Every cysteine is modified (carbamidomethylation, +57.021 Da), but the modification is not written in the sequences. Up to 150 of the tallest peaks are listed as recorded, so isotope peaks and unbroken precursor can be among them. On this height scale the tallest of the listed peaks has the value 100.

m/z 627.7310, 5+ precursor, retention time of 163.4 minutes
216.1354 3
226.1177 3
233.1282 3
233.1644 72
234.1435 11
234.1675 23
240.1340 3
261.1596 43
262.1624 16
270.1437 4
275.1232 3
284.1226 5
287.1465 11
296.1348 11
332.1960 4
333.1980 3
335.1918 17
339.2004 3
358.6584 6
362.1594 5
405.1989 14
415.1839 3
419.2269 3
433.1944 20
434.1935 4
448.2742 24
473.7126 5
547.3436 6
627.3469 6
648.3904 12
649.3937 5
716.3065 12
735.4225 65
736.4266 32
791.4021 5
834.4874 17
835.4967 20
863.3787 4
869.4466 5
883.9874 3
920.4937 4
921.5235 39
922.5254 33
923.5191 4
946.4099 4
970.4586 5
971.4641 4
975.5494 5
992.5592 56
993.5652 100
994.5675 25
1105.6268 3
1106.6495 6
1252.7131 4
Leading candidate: ASHHPADFTPAVHASLDKFLASVSTVLTSK [50%] or ASHHPADFTPAVHASLDKFIASVSTVLTSK [50%]
Peaks accounted for (top candidate): 234.14: y2 +SK; 335.19: y3 +T; 448.27: y4 +L; 547.34: y5 +V; 648.39: y6 +T; 735.42: y7 +S; 834.49: y8 +V; 921.52: y9 +S; 992.56: y10 +A; 1252.71: y12 +FL; 883.99: y17(2+); 296.13: b3 +ASH; 433.19: b4 +H; 716.31: b7 +PAD; 358.66: b7(2+); 863.38: b8 +F; 216.14: y2-H2O; 415.18: b4-H2O; 946.41: b9-H2O; 473.71: b9-H2O(2+); 405.20: a4; 233.16: int FL-CO; 261.16: int FL; 270.14: int TPA; 275.12: int HH; 284.12: int PAD; 332.20: int FLA; 419.23: int FLAS; 234.17: int FL-CO iso1; 262.16: int FL iso1; 434.19: b4 iso1; 649.39: y6 iso1; 736.43: y7 iso1; 922.53: y9 iso1

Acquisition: The proteins were cleaved with trypsin. What were the spectra measured on? Q Exactive Plus.